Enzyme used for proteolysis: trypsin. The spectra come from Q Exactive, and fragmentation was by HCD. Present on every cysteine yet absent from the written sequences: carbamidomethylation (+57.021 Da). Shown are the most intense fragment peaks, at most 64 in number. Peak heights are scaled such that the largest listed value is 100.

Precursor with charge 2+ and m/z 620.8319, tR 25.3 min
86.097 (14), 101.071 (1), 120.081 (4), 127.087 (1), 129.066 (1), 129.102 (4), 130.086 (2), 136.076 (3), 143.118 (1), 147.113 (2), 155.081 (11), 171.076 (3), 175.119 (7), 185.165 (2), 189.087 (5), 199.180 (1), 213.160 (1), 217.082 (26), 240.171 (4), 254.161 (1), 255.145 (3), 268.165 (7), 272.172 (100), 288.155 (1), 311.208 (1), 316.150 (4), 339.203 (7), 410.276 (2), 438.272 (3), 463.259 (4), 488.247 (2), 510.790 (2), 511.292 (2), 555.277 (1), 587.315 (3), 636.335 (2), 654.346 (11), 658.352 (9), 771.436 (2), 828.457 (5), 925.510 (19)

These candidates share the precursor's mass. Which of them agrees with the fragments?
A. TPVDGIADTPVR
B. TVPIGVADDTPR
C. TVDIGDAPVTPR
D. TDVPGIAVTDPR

Selected: D, TDVPGIAVTDPR. Matched b and y ions: 6 for A, 3 for B, 5 for C and 12 for D.

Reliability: confident, 99%
Labelled peaks: y2 = 272.172; b2 = 217.082; y9 = 925.510; L/I immonium = 86.097; internal PG = 155.081; b7 = 654.346; y6 = 658.352; internal PGIA = 339.203; y1 = 175.119; internal PGI = 268.165; y8 = 828.457; a2 = 189.087; y9++ = 463.259; b3 = 316.150; y5 = 587.315; internal PGIAV = 438.272; y2-NH3 = 255.145; y7 = 771.436; y4 = 488.247; b7-H2O = 636.335; a3 = 288.155; y2-H2O = 254.161; internal PG-CO = 127.087